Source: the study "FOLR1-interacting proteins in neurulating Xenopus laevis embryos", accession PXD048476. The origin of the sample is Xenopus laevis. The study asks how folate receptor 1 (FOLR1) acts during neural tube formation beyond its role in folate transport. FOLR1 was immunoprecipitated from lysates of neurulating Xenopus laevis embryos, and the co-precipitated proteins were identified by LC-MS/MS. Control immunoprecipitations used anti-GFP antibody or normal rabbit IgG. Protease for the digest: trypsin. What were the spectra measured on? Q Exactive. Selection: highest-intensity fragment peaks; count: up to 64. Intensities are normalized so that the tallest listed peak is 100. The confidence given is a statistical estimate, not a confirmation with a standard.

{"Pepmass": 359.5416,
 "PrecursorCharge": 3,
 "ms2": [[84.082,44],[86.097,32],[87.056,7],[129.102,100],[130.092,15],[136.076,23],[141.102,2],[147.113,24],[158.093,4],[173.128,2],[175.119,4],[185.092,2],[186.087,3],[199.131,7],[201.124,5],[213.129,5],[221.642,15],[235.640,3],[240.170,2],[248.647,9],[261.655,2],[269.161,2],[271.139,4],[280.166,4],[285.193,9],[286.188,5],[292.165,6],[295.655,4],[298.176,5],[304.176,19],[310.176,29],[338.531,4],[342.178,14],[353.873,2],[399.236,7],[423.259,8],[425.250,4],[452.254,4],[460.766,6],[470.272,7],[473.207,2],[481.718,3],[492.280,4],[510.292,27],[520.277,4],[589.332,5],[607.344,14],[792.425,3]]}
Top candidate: [Carbamidomethyl]-VKNAPSLYK (85%); or VK[Carbamidomethyl]NAPSLYK (5%)
The peaks do not settle the modification site.
Mods: carbamidomethylation on the N-terminus; Mass error: +0.3 ppm; Bonds covered: 8 of 8; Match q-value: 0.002; Residues the ladder does not order: none
Fragment annotation for the leading candidate: 129.102: a1, 84.082: Imm-K-NH3, 86.097: Imm-L/I, 310.176: y2, 510.292: y4, 147.113: y1, 136.076: Imm-Y, 304.176: y5^2, 607.344: y5, 285.193: b2, 423.259: y3, 470.272: b4, 87.056: Imm-N, 399.236: b3, 292.165: y2-H2O, 460.766: y8^2, 298.176: internal-PSL, 201.124: internal-SL, 589.332: y5-H2O, 158.093: internal-NA-CO, 280.166: internal-PSL-H2O, 492.280: y4-H2O, 235.640: b4^2, 186.087: internal-NA, 792.425: y7, 185.092: internal-PS, 173.128: internal-SL-CO